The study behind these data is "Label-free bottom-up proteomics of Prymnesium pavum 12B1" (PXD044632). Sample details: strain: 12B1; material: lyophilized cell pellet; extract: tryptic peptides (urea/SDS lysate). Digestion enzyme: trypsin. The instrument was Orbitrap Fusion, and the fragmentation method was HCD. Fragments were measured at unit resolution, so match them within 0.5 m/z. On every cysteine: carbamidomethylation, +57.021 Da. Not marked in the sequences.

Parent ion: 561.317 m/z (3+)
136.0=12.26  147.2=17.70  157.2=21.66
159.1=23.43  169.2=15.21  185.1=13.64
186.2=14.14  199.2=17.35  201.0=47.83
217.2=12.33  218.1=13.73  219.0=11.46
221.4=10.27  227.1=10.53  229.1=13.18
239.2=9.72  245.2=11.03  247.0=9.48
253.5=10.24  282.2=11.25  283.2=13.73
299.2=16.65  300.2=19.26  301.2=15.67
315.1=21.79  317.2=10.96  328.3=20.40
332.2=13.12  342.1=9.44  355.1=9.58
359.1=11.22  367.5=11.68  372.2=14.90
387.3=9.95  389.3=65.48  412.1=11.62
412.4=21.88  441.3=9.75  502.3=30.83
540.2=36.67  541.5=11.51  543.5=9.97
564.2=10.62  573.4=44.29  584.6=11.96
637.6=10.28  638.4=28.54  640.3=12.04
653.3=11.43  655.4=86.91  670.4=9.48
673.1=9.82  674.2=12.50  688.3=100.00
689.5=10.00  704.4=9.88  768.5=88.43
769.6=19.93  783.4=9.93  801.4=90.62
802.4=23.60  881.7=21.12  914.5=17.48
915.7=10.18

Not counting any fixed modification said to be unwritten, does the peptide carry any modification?
Negative.

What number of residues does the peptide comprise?
Its length is 16 residues.

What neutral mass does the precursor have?
1680.929 Da, i.e. (m/z − 1.00728) × 3.

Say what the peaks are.
y1 (147.2), y2 (218.1), y3 (332.2), y4 (389.3), y5 (502.3), y6 (573.4), y7 (688.3), y8 (801.4), y9 (914.5), b2 (229.1), b6 (655.4), b6 2+ (328.3), b8 (881.7), b8 2+ (441.3), y4-NH3 (372.2), y7-H2O (670.4), a2 (201.0), b6-NH3 or b12-H2O 2+ (638.4), b7 or b15 2+ (768.5), y7 iso1 (689.5), y8 iso1 (802.4), y9 iso1 (915.7)

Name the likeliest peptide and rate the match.
DIKPSNILLDALGNAK (secure)